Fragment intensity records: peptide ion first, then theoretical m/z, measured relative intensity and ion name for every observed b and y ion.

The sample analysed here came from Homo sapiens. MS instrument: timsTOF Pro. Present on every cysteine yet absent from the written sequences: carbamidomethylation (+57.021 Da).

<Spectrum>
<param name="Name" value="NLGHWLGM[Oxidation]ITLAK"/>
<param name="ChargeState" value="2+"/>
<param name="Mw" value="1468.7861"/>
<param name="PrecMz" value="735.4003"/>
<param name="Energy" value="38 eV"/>
<moz>218.150 228.134 331.234 422.215 432.282 545.366 608.294 692.401 721.378 749.423 778.399 862.507 925.435 1038.519 1048.586 1139.567 1242.666 1323.688</moz>
<I>54.3 51.5 58.3 100.0 23.3 12.6 76.7 26.2 38.8 33.0 9.7 48.5 40.8 48.5 71.8 13.6 35.9 29.1</I>
<ion>"y(2)" "b(2)" "y(3)" "b(4)" "y(4)" "y(5)" "b(5)" "y(6)" "b(6)" "y(7)" "b(7)" "y(8)" "b(8)" "b(9)" "y(9)" "b(10)" "y(11)" "b(12)"</ion>
</Spectrum>

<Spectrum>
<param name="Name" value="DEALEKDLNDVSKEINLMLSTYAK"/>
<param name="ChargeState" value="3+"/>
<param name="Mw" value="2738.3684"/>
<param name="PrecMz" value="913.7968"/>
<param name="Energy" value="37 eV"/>
<moz>245.077 316.114 429.198 558.241 569.293 577.318 686.336 801.362 856.450 907.444 913.472 914.447 1028.490 1029.507 1091.575 1156.096 1212.638 1248.157</moz>
<I>73.7 100.0 53.5 41.2 57.9 20.2 83.3 53.5 71.0 65.8 22.8 72.8 41.2 24.6 23.7 44.7 59.7 50.0</I>
<ion>"b(2)" "b(3)" "b(4)" "b(5)" "y(5)" "y(10)^2+" "b(6)" "b(7)" "y(15)^2+" "b(16)^2+" "y(16)^2+" "b(8)" "b(9)" "b(18)^2+" "y(19)^2+" "y(20)^2+" "y(21)^2+" "y(22)^2+"</ion>
</Spectrum>

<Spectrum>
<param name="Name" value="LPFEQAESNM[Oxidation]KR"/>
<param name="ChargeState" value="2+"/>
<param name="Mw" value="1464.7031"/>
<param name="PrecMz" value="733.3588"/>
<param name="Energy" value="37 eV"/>
<moz>450.249 487.255 651.324 686.351 780.367 815.393 851.404 979.463 1108.505 1255.574</moz>
<I>85.7 90.5 100.0 85.7 38.1 84.1 100.0 33.3 19.0 17.5</I>
<ion>"y(3)" "b(4)" "y(5)" "b(6)" "y(6)" "b(7)" "y(7)" "y(8)" "y(9)" "y(10)"</ion>
</Spectrum>

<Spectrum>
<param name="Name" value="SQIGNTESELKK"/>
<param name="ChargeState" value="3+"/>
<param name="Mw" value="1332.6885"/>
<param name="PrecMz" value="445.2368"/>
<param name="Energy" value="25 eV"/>
<moz>275.208 302.687 367.208 386.203 388.292 417.732 500.246 503.264 517.334 559.806 601.294 604.366 733.409 834.457 948.500 1005.521</moz>
<I>69.9 89.6 51.9 30.1 24.6 47.0 5.5 43.7 30.6 33.9 16.4 100.0 42.6 6.0 23.5 36.6</I>
<ion>"y(2)" "y(5)^2+" "y(6)^2+" "b(4)" "y(3)" "y(7)^2+" "b(5)" "y(9)^2+" "y(4)" "y(10)^2+" "b(6)" "y(5)" "y(6)" "y(7)" "y(8)" "y(9)"</ion>
</Spectrum>

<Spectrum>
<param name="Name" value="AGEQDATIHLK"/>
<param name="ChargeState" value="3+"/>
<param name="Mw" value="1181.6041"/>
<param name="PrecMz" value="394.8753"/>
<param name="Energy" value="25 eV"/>
<moz>258.108 260.197 306.197 341.716 386.167 397.256 399.229 501.194 510.340 611.388 682.425 797.452 925.510</moz>
<I>56.5 59.7 64.3 14.3 31.8 100.0 54.5 35.1 76.6 59.1 39.0 61.7 14.3</I>
<ion>"b(3)" "y(2)" "y(5)^2+" "y(6)^2+" "b(4)" "y(3)" "y(7)^2+" "b(5)" "y(4)" "y(5)" "y(6)" "y(7)" "y(8)"</ion>
</Spectrum>

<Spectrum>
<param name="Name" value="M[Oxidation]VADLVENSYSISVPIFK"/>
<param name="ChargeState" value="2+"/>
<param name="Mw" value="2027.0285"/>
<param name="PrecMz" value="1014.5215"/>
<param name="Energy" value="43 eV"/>
<moz>247.111 294.181 318.148 407.265 433.175 504.318 546.259 603.386 645.328 690.419 774.370 803.503 888.413 890.535 975.445 1053.598 1138.509 1140.630 1254.673 1338.625 1383.715 1482.784 1524.725</moz>
<I>7.3 17.5 47.2 13.8 17.2 100.0 27.7 20.4 17.0 23.6 13.1 7.3 11.3 22.7 5.0 2.5 8.2 9.1 14.7 7.9 12.7 2.5 5.7</I>
<ion>"b(2)" "y(2)" "b(3)" "y(3)" "b(4)" "y(4)" "b(5)" "y(5)" "b(6)" "y(6)" "b(7)" "y(7)" "b(8)" "y(8)" "b(9)" "y(9)" "b(10)" "y(10)" "y(11)" "b(12)" "y(12)" "y(13)" "b(14)"</ion>
</Spectrum>